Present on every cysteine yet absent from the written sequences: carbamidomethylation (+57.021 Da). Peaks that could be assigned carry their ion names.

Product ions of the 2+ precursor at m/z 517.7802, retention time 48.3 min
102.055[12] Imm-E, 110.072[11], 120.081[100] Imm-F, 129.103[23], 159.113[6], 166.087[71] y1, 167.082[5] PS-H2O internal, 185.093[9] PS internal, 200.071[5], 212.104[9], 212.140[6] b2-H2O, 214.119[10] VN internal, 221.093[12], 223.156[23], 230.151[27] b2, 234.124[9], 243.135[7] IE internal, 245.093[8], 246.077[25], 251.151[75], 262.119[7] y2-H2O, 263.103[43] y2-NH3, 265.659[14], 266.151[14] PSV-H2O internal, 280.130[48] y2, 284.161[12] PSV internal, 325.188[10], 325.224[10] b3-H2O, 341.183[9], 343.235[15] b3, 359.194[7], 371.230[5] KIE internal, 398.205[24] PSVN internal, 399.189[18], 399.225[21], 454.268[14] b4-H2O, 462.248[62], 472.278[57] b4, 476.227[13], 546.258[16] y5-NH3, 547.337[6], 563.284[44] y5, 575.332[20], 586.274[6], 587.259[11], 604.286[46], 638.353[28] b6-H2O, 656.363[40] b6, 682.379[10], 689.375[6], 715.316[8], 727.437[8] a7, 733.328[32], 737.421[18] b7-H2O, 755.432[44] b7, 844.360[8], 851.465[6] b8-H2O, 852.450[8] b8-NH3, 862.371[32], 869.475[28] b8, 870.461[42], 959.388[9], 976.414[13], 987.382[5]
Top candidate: TKIEPSVNF (0.99)
Intensity explained: 55% | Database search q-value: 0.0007 | From protein: Vesicular integral-membrane protein VIP36 (LMAN2, Q12907) | Species: Homo sapiens | Observed mass: 1033.546 Da | Order not shown by the fragments: T1-K2, P5-S6

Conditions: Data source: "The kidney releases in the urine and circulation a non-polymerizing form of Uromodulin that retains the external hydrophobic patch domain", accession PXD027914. Taxonomy: Homo sapiens. Experimental condition: method: Orbitrap Fusion Lumos, chymotrypsin digest, EThcD. The sample was digested using chymotrypsin. Fragmentation method: HCD.